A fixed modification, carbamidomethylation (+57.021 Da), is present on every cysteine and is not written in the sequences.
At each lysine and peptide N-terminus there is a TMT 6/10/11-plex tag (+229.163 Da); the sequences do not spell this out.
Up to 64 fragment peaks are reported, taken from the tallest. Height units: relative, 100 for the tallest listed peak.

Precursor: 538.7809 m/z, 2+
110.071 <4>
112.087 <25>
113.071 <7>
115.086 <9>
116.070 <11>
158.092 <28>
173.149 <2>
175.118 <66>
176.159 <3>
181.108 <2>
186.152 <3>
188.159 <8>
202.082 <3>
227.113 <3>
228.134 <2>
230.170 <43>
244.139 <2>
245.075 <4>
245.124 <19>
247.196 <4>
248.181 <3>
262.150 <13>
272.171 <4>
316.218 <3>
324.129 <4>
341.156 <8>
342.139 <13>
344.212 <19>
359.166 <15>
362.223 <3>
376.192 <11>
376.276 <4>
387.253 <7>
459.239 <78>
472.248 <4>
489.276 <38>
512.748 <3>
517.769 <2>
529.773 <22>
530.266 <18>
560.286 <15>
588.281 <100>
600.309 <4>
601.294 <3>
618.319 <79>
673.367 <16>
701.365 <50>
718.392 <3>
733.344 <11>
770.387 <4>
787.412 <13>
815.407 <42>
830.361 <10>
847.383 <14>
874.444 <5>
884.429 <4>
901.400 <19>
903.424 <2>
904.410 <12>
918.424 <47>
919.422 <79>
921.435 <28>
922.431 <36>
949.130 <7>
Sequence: NDELNSR
Assignment confidence: 0.99
Could also be: none in contention
Mods: only the fixed ones | Theoretical neutral mass: 1075.5461 Da | Precursor error: +1.1 ppm | From protein: Thioredoxin domain-containing protein (CHLRE_02g093750v5, A0A2K3E1G0) | Residues: 280-286 | Organism: Chlamydomonas reinhardtii | Order not fixed by the main ion series: none
Peak assignments:
b3 588.281
y5 618.319
b2 459.239
y1 175.118
b4 701.365
whole tag 230.170
b5 815.407
y4 489.276
y1-NH3 158.092
imm. R-NH3 112.087
precursor-H2O++ 529.773
y2-NH3 245.124
b1 344.212
precursor-NH3++ 530.266
a4 673.367
a3 560.286
y3-NH3 359.166
y2 262.150
a5 787.412
y6 733.344
y3 376.192
y5-H2O 600.309
b6-H2O 884.429
y4-NH3 472.248
DE internal 245.075
y5-NH3 601.294
a1 316.218
NS internal 202.082
LN internal 228.134
y2-H2O 244.139

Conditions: Organism(s): Chlamydomonas reinhardtii. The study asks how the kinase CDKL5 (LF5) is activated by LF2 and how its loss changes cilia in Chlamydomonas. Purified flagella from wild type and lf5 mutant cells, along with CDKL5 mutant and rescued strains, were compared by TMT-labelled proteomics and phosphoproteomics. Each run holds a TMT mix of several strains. Sample conditions: method: TMT 6-plex, Q Exactive Plus. Digestion protease: trypsin. How were the ions fragmented? By HCD.